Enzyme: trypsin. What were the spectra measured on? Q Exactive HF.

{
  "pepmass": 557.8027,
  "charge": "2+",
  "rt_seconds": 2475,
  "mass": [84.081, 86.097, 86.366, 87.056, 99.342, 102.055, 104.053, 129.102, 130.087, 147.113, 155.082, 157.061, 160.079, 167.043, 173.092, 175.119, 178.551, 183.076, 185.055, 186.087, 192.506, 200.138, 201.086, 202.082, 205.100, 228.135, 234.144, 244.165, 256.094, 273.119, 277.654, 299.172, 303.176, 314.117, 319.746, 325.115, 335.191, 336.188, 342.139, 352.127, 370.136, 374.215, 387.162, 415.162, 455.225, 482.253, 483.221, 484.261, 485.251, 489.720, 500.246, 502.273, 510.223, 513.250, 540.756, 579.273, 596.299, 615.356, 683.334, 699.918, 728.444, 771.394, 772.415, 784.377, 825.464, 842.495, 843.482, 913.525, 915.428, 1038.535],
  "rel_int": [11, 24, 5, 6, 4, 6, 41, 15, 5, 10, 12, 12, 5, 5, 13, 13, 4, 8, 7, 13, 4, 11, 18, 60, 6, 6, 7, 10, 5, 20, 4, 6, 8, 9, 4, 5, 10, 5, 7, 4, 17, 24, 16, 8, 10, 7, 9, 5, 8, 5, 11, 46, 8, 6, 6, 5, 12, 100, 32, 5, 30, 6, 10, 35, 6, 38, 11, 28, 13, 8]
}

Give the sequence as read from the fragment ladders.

The neutral mass of the precursor (m/z 557.8027, 2+) is 1113.591 Da.

y ions, from the C-terminus, starting at water plus a proton (19.018):
y1 175.119: +156.101 = R
y2 303.176: +128.057 = Q
y3 374.215: +71.039 = A
y4 502.273: +128.058 = Q
y5 615.356: +113.083 = L/I
y6 728.444: +113.088 = L/I
y8 913.525: +185.081 = possibly A + N, or G + Q (order not shown)
Step from the final y ion to the whole peptide (MH+): 201.07 = possibly N + S (order not shown)

From the N-terminus, the b series, with one proton (1.007) as its origin:
b2 202.082: +201.075 = possibly N + S (order not shown)
b3 273.119: +71.037 = A
b4 387.162: +114.043 = N
b5 500.246: +113.084 = L/I

Partial sequence: <gap 201.075>ANLLQAQR. L stands for leucine or isoleucine, which have the same mass.

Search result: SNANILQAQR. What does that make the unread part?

Gap 201.075 -> SN (201.075)
Its calculated mass is 1113.589 Da, and the precursor gives 1113.591.

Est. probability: 0.99
Interpreted peaks: y1 (175.119); y2 (303.176); y3 (374.215); y4 (502.273); y5 (615.356); y6 (728.444); y8 (913.525); b2 (202.082); b3 (273.119); b4 (387.162); b5 (500.246); y4-H2O (484.261); y4-NH3 (485.251); y7-NH3 (825.464); b2-NH3 (185.055); b3-NH3 (256.094); b4-NH3 (370.136); b5-NH3 (483.221); b6-NH3 (596.299); int. NA (186.087); int. NI-CO (200.138); int. NI (228.135); int. ANI (299.172); immonium L/I (86.097); immonium N (87.056)